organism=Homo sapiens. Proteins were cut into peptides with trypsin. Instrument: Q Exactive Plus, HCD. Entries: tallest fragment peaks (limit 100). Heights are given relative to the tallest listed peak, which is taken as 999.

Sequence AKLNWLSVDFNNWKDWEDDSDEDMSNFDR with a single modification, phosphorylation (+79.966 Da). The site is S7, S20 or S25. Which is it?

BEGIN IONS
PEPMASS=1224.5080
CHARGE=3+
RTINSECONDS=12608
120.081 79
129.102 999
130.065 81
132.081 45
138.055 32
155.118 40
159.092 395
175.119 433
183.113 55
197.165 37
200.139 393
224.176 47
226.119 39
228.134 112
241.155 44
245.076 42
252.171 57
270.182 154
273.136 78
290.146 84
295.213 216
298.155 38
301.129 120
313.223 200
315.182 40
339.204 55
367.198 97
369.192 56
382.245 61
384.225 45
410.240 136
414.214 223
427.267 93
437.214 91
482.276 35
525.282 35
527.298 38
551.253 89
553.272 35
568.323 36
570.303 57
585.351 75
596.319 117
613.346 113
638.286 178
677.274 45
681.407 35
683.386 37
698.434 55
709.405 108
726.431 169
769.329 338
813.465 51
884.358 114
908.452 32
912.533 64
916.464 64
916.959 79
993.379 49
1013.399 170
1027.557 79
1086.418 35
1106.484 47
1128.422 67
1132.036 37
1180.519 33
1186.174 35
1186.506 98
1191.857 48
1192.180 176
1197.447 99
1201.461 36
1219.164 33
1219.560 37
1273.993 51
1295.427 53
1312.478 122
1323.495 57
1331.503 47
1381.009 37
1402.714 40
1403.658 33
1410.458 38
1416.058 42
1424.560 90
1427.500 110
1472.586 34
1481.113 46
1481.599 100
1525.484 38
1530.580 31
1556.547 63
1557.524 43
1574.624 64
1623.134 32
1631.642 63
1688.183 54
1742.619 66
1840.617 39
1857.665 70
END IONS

S20, not S25, is consistent with y5 at 638.286, y6 at 769.329 and y8 at 1013.399. The assignment to S20 agrees with b8 at 912.533, b15^2 at 916.464 and b9 at 1027.557, while the assignment to S7 does not. The modification is assigned to S20: AKLNWLSVDFNNWKDWEDDS[Phospho]DEDMSNFDR.

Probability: 99%
Peak labels: 120.08 is immonium F | 159.09 is immonium W | 175.12 is y1 | 183.11 is b2-17 | 200.14 is b2 | 228.13 is internal LN | 245.08 is internal ED | 273.14 is internal NW-28 | 290.15 is y2 | 295.21 is b3-18 | 301.13 is internal NW | 313.22 is b3 | 315.18 is internal WK | 410.24 is b4-17 | 414.21 is internal LNW | 427.27 is b4 | 437.21 is y3 | 527.30 is internal LNWL | 551.25 is y4 | 585.35 is a5 | 596.32 is b5-17 | 613.35 is b5 | 638.29 is y5 | 698.43 is a6 | 709.41 is b6-17 | 726.43 is b6 | 769.33 is y6 | 813.47 is b7 | 884.36 is y7 | 912.53 is b8 | 916.46 is b15^2 | 916.96 is b15^2 M+1 | 993.38 is y16-98^2 | 1013.40 is y8 | 1027.56 is b9 | 1086.42 is y17-98^2 | 1128.42 is y9 | 1191.86 is precursor-98^3 | 1197.45 is y10-98 | 1273.99 is y20-98^2 | 1295.43 is y10 | 1312.48 is y11-98 | 1331.50 is y21-98^2 | 1402.71 is b12 | 1410.46 is y11 | 1424.56 is y23-98^2 | 1427.50 is y12-98 | 1481.11 is y24-98^2 | 1525.48 is y12 | 1556.55 is y13-98 | 1623.13 is y25^2 | 1742.62 is y14-98 | 1840.62 is y14 | 1857.67 is y15-98